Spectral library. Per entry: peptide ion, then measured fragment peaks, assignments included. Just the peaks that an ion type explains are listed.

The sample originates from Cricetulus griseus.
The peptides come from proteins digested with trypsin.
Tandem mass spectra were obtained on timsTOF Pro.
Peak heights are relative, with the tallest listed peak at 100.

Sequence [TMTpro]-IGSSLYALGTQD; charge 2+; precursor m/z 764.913
[
101.072 [3] <Imm-Q>
136.077 [100] <Imm-Y>
244.094 [6] <y2-H2O>
363.151 [3] <y3>
418.297 [6] <b1>
475.318 [4] <b2>
562.349 [3] <b3>
631.373 [5] <b4-H2O>
649.380 [30] <b4>
734.471 [3] <a5>
744.456 [7] <b5-H2O>
762.467 [86] <b5>
897.535 [6] <a6>
925.531 [42] <b6>
978.566 [3] <b7-H2O>
996.566 [64] <b7>
1109.649 [11] <b8>
1166.673 [5] <b9>
]
Assignment confidence: firm

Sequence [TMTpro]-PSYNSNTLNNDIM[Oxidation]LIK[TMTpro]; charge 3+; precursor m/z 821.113
[
136.076 [78] <Imm-Y>
344.119 [16] <int. NND>
451.318 [96] <y1>
457.202 [19] <int. LNND>
489.300 [26] <b2>
564.403 [100] <y2>
652.364 [24] <b3>
677.487 [88] <y3>
760.521 [57] <y4-CH4SO>
766.403 [55] <b4>
824.524 [74] <y4>
825.437 [12] <a5>
835.432 [18] <b5-H2O>
853.440 [39] <b5>
937.601 [21] <y5>
967.480 [39] <b6>
1050.529 [48] <b7-H2O>
1051.498 [21] <b7-NH3>
1052.636 [15] <y6>
1068.528 [75] <b7>
1164.588 [30] <b8-NH3>
1181.609 [33] <b8>
1409.698 [12] <b10>
1507.700 [69] <b11-NH3>
1524.736 [17] <b11>
]
Assignment confidence: firm